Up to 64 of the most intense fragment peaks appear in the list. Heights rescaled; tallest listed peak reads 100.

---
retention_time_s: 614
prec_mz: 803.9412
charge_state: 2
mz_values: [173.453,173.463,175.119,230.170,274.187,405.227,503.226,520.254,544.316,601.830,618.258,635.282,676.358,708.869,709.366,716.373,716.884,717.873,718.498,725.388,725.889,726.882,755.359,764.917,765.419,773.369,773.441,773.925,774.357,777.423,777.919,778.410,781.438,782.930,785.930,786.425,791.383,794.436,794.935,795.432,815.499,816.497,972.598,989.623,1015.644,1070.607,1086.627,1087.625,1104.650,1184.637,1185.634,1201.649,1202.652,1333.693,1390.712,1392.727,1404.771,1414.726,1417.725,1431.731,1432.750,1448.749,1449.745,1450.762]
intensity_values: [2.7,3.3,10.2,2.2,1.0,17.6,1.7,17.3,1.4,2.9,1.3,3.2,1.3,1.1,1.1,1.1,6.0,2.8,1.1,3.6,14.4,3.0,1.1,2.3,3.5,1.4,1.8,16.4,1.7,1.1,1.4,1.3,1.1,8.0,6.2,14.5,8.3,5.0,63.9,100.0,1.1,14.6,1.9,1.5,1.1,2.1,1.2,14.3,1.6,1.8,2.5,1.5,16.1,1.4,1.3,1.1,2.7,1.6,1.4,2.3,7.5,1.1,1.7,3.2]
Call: (tmt)-NK(tmt)DRDDMVR
Est. probability: 99%
Mods: a TMT 6/10/11-plex tag on the N-terminus and a TMT 6/10/11-plex tag on K2
Formula: C60[13C]8H117N19[15N]2O21S
Mass error: +1.0 ppm
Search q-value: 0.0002
Species: Homo sapiens
Measured neutral mass: 1605.868 Da
Stretches of unproven order: N1-D3
Annotated peaks: 175.119 [y1]; 230.170 [intact tag]; 274.187 [y2]; 405.227 [y3]; 503.226 [y4-NH3]; 520.254 [y4]; 544.316 [b5++]; 601.830 [b6++]; 618.258 [y5-NH3]; 635.282 [y5]; 716.884 [b8++]; 773.369 [y6-H2O]; 774.357 [y6-NH3]; 791.383 [y6]; 794.935 [precursor-H2O++]; 795.432 [precursor-NH3++]; 816.497 [b3]; 972.598 [b4]; 1070.607 [b5-NH3]; 1087.625 [b5]; 1184.637 [b6-H2O]; 1185.634 [b6-NH3]; 1202.652 [b6]; 1333.693 [b7]; 1404.771 [a8]; 1432.750 [b8]

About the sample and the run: Species sampled: Homo sapiens. Sample conditions: material: sperm from semen; clinical group: normal. enzyme=trypsin. Run on Orbitrap Fusion, fragmented with HCD.